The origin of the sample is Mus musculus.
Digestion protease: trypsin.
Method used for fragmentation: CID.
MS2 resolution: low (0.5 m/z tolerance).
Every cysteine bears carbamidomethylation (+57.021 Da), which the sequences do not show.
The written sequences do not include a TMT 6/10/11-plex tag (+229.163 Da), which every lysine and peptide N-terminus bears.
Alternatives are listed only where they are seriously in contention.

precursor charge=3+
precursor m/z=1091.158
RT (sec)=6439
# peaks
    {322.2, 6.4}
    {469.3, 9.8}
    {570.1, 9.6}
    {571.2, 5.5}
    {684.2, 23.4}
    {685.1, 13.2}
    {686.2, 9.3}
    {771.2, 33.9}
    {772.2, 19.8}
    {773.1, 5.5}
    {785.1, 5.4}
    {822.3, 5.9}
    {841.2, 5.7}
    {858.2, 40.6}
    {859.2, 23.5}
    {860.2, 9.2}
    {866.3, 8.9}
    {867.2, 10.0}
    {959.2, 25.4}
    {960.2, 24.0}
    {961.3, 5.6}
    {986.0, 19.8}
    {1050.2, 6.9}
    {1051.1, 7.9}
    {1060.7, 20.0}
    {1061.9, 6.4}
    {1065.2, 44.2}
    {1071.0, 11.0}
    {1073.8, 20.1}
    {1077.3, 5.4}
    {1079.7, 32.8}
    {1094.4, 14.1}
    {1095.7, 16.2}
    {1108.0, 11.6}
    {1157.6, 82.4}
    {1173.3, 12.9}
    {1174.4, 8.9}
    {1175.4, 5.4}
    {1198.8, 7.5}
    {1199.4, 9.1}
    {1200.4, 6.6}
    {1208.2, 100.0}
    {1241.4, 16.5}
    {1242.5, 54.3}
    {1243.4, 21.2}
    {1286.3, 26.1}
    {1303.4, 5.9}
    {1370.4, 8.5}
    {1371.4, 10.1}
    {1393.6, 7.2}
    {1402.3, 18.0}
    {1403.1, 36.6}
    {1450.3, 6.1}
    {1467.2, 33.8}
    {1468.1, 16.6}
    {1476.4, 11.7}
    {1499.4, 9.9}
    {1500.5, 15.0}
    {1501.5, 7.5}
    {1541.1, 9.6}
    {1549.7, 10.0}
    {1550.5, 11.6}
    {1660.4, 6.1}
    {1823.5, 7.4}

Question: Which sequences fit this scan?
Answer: SVSFEDSLFEECYFEDVTSSNTFFR (99%)

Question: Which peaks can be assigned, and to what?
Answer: 322.2 y(2), 469.3 y(3), 570.1 y(4), 684.2 y(5), 685.1 y(5) iso1, 771.2 y(6), 772.2 y(6) iso1, 841.2 y(7)-NH3, 858.2 y(7), 859.2 y(7) iso1, 866.3 a(6), 959.2 y(8), 1077.3 b(8)-NH3, 1094.4 b(8), 1173.3 y(10), 1174.4 y(10) iso1, 1241.4 b(9), 1242.5 b(19)-H2O 2+ or b(19)-NH3 2+, 1370.4 b(10), 1402.3 b(22) 2+, 1499.4 b(11)

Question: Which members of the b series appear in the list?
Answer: b8, b9, b10, b11 and b22.